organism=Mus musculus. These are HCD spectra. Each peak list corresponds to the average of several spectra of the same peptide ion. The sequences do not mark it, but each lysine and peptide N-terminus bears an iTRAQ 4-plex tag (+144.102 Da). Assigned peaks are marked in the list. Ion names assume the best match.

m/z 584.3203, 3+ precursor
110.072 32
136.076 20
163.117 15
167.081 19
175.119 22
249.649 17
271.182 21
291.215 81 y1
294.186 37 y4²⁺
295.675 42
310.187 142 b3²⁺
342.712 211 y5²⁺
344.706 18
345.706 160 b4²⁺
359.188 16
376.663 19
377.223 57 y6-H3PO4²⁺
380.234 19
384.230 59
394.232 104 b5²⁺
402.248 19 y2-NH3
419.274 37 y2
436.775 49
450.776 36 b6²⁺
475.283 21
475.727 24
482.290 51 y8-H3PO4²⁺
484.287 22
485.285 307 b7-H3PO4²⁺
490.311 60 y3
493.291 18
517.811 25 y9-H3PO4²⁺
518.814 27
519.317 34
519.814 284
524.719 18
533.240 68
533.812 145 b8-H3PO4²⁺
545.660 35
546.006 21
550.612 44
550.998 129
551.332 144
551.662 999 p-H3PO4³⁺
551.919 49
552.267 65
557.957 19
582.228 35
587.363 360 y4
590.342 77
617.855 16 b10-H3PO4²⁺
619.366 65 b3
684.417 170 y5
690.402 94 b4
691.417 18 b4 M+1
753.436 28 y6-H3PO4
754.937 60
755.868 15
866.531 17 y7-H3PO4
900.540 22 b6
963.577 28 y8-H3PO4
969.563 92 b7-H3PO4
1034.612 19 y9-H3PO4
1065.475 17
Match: SKDAPIS(+79.97)PPAQK
Estimated probability: 99%
Also possible: nothing close
Elemental formula: C66[13C]9H128N18[15N]3O24P; Bonds covered: 9 of 11; From protein: Rho GTPase-activating protein 25 (Arhgap25, Q8BYW1); Protein positions: 357-368; Order not fixed by the main ion series: S1-D3